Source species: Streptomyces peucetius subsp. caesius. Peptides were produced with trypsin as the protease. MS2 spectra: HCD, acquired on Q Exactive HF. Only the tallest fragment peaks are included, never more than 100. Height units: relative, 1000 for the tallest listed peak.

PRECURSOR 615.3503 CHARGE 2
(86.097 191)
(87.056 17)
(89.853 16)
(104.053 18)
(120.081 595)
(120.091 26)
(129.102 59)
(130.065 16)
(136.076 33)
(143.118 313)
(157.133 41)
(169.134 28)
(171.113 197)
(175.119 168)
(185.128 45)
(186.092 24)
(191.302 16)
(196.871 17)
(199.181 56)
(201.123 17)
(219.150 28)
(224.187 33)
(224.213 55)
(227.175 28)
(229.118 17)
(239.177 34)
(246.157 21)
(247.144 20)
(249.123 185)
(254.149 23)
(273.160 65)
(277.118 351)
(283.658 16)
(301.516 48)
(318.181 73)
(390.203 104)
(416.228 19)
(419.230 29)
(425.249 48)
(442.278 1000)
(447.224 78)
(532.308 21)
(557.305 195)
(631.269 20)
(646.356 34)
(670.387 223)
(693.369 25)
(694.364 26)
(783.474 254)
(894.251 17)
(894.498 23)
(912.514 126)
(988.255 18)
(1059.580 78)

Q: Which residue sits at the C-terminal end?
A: The residue is arginine (R).

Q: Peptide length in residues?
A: It contains 11 residues.

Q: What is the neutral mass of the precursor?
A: 1228.686 Da, which is the difference m/z − 1.00728 multiplied by 2.

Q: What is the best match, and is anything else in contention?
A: {"AVFELIDPVAR": "very strong"}

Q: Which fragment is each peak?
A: 86.097 [Imm-L/I], 120.081 [Imm-F], 143.118 [a2], 171.113 [b2], 175.119 [y1], 199.181 [int(LI-CO)], 201.123 [int(ID-CO)], 219.150 [int(VF-CO)], 227.175 [int(LI)], 229.118 [int(ID)], 246.157 [y2], 247.144 [int(VF)], 249.123 [int(FE-CO)], 277.118 [int(FE)], 318.181 [b3], 390.203 [int(FEL)], 419.230 [a4], 425.249 [y4-NH3], 442.278 [y4], 447.224 [b4], 557.305 [y5], 670.387 [y6], 783.474 [y7], 894.498 [y8-H2O], 912.514 [y8], 1059.580 [y9]

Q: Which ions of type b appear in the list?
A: b2, b3 and b4.

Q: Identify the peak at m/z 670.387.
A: You are looking at y6 at m/z 670.387, which corresponds to the last 6 residues (IDPVAR), charge 1+.

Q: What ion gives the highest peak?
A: The annotation at m/z 442.278 is y4, which stands for the last 4 residues (PVAR), charge 1+.

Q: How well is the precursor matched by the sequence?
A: The expected m/z is 615.3481, making the error +3.6 ppm.